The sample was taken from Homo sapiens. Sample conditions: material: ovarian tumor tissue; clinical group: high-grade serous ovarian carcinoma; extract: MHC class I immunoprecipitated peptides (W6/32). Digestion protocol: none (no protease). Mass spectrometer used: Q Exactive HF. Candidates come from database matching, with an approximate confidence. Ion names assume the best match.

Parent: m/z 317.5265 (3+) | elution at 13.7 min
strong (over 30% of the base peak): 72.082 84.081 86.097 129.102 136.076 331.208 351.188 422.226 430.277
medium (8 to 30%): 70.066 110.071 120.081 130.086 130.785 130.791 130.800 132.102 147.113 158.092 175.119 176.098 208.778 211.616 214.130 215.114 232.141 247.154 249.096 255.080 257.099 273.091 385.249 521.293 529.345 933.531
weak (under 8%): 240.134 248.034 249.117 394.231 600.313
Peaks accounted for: 72.082 (immonium V); 110.071 (immonium H); 158.092 (y1-NH3); 175.119 (y1); 176.098 (b3 2+); 211.616 (b4 2+); 214.130 (b2); 215.114 (y2-NH3); 232.141 (y2); 331.208 (y3); 351.188 (b3); 394.231 (a4); 422.226 (b4); 430.277 (y4); 521.293 (b5); 529.345 (y5)
Leading candidate: GRHAVVVGR, probability 99%
PTMs: none; Formula: C40H71N17O10; Precursor mass error: +0.7 ppm; Share of listed intensity explained: 47%; Backbone bonds with an ion: 7 of 8; Protein's organism: Homo sapiens; Measured neutral mass: 949.558 Da; Order taken from the database: G1-R2